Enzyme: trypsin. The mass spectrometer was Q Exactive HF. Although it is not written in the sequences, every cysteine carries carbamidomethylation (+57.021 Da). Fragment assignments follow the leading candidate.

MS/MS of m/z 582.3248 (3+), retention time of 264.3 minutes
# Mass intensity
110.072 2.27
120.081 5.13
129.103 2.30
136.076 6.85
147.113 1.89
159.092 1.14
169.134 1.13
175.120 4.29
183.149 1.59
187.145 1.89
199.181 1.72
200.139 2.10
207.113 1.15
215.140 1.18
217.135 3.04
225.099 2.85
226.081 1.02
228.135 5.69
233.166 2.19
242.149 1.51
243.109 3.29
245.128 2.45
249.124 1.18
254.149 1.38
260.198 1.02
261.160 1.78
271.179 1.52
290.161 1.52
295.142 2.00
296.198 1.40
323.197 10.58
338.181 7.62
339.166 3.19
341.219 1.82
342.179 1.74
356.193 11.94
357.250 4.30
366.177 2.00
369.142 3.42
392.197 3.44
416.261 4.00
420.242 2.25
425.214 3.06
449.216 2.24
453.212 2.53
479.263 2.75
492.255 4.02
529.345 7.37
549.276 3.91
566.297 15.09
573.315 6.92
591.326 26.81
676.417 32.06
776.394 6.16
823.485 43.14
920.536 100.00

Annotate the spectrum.
175.12 y1 +R; 416.26 y3 +LQ; 529.35 y4 +L; 676.42 y5 +F; 823.49 y6 +F; 920.54 y7 +P; 225.10 b2 +HS; 338.18 b3 +L; 492.26 b5 +PG; 591.33 b6 +V; 573.32 b6-H2O; 217.14 internal PF-CO; 233.17 internal FL-CO; 242.15 internal LQ; 245.13 internal PF; 254.15 internal PGV; 261.16 internal FL; 295.14 internal FF; 392.20 internal PFF; 110.07 Imm-H; 120.08 Imm-F; 136.08 Imm-Y

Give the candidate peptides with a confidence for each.
1. HSLPGVYAPFFLLQR	secure, 99%

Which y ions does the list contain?
y1, y3, y4, y5, y6 and y7.

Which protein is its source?
Mitochondrial outer membrane transport complex Sam37/metaxin N-terminal domain-containing protein (BN1205_085795, V4YZH7, Toxoplasma gondii), residues 249 to 263.

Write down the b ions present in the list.
b2, b3, b5 and b6.